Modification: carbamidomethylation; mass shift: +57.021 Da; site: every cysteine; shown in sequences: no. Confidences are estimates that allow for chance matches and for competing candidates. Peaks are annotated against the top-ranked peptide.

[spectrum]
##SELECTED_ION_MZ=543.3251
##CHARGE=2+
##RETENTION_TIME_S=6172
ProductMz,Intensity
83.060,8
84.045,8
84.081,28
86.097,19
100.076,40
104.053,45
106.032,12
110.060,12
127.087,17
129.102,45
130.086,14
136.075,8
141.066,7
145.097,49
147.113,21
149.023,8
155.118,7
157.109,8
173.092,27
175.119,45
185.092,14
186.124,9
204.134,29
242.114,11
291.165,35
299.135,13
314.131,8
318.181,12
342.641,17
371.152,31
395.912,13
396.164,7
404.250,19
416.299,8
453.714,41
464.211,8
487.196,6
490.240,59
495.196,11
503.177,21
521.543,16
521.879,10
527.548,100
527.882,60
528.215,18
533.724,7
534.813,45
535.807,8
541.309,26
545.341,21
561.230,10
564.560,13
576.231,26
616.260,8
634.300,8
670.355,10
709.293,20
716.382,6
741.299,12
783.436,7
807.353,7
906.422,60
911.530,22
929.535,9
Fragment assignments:
175.12 y1 +R
416.30 y3 +LK
545.34 y4 +E
929.54 y8
541.31 b5
670.36 b6 +E
783.44 b7 +L
911.53 b8 +K
157.11 y1-H2O
534.81 p-NH3++
84.05 Imm-E-H2O
84.08 Imm-K-NH3
86.10 Imm-L/I
Match: RVAVDELKR (very high)
PTMs: none; Formula: C46H84N16O14; Theoretical neutral mass: 1084.6353 Da; Precursor error: +0.3 ppm; Matched intensity: 19%; Residues whose order the peaks leave open: V2-D5

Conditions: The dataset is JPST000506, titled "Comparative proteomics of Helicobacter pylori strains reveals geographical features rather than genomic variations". Sample details: organism: Helicobacter pylori. Peptides were produced with trypsin as the protease.